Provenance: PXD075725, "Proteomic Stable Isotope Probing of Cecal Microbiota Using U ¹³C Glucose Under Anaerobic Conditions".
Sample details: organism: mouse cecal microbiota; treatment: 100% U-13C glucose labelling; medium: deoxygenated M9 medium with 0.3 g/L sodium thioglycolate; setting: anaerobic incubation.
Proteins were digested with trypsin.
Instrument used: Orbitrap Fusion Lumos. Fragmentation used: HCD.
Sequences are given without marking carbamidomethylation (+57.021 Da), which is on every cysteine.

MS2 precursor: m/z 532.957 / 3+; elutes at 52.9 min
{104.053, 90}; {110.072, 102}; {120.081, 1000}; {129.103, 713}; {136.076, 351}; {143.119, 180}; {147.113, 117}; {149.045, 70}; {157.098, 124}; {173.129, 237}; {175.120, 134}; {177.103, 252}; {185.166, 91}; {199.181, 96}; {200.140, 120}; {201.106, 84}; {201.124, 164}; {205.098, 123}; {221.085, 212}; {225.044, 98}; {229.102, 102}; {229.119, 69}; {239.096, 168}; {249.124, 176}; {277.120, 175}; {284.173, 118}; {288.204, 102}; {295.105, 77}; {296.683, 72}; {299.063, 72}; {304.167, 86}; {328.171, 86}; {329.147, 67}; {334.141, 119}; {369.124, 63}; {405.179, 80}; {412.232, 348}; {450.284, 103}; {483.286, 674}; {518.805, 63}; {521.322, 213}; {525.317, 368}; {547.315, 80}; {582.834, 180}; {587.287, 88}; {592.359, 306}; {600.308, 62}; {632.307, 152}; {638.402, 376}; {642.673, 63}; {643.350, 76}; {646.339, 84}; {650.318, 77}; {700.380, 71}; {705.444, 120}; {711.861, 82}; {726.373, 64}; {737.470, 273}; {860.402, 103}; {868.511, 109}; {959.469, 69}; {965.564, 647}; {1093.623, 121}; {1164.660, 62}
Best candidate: VGFEAGAPMVILGAHK
Probability: 99%
Calculated monoisotopic mass: 1595.8494 Da
Intensity explained: 66%
Bonds covered: 13 of 15
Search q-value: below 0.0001
Observed mass: 1595.849 Da
Explained peaks: y1+ = 147.113 | y2+ = 284.173 | y4+ = 412.232 | y5+ = 525.317 | y6+ = 638.402 | y7+ = 737.470 | y8+ = 868.511 | y9+ = 965.564 | y9++ = 483.286 | y10++ = 518.805 | y11+ = 1093.623 | y11++ = 547.315 | y12+ = 1164.660 | y12++ = 582.834 | b2+ = 157.098 | b3+ = 304.167 | b7+ = 632.307 | b9+ = 860.402 | b10+ = 959.469 | a2+ = 129.103 | GF-CO internal = 177.103 | PM-CO internal = 201.106 | GF internal = 205.098 | PM internal = 229.102 | FE-CO internal = 249.124 | FE internal = 277.120 | PMV internal = 328.171 | EAGA internal = 329.147 | GFE internal = 334.141 | GFEA internal = 405.179 | imm. M = 104.053 | imm. H = 110.072 | imm. F = 120.081